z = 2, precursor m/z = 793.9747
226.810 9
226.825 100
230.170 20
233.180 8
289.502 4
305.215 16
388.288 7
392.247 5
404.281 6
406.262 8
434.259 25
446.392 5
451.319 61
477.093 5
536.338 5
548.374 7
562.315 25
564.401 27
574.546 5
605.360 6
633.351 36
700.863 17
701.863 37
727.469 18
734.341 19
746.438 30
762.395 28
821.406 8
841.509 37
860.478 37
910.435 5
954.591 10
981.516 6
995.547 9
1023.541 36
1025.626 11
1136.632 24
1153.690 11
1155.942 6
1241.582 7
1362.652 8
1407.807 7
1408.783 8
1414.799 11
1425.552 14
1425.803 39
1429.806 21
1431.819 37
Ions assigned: 451.319 -> y1 +K(tmtpro); 564.401 -> y2 +L; 727.469 -> y3 +Y; 841.509 -> y4 +N; 954.591 -> y5 +I; 1025.626 -> y6 +A; 1153.690 -> y7 +Q; 434.259 -> b1 +(tmtpro)-E; 562.315 -> b2 +Q; 633.351 -> b3 +A; 746.438 -> b4 +I; 860.478 -> b5 +N; 1023.541 -> b6 +Y; 1136.632 -> b7 +L; 406.262 -> a1; 605.360 -> a3; 995.547 -> a6; 305.215 -> tag ion
Candidate: (tmtpro)-EQAINYLK(tmtpro), probability 0.99
PTMs: a TMTpro tag on the N-terminus and a TMTpro tag on K8
Elemental formula: C60[13C]14H121N13[15N]4O20
Mass error: +1.5 ppm
Share of listed intensity explained: 48%
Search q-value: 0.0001
Order taken from the database: none

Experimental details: Digest: trypsin. For these measurements the instrument was Orbitrap Fusion Lumos.